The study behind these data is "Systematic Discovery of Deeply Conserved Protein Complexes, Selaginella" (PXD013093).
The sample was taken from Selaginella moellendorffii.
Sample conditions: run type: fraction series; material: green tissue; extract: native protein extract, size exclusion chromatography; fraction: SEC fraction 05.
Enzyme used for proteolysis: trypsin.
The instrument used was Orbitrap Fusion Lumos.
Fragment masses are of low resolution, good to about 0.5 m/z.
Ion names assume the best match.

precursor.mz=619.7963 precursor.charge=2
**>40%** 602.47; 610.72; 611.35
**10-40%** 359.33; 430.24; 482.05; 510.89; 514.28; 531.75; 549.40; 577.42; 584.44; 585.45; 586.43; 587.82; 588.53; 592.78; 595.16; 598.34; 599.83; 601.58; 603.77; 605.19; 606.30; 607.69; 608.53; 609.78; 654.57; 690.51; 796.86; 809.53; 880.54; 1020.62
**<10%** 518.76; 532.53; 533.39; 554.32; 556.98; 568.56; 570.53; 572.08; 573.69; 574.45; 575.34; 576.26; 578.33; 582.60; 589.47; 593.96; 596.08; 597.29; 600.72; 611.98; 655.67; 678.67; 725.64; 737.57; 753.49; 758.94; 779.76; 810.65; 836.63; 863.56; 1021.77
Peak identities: y(3) +PSR at 359.33 | y(4) +A at 430.24 | y(5) +M(ox) at 577.42 | y(6) +L at 690.51 | y(9) +SNE at 1020.62 | y(9)²⁺ at 510.89 | y(10)²⁺ +F at 584.44 | b(5) at 549.40 | b(7) +LM(ox) at 809.53 | b(8) +A at 880.54 | b(8)-NH3 at 863.56 | prec-H2O²⁺ at 610.72 | y(5) M+1 at 578.33 | b(7) M+1 at 810.65 | y(9) M+1 at 1021.77
Suggested sequence: AFSNELM(ox)APSR 99%
Modified residues: oxidation on M7 | Formula: C52H83N15O18S | Mass error: +1.6 ppm | Share of listed intensity explained: 30% | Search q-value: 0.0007 | Precursor neutral mass: 1237.578 Da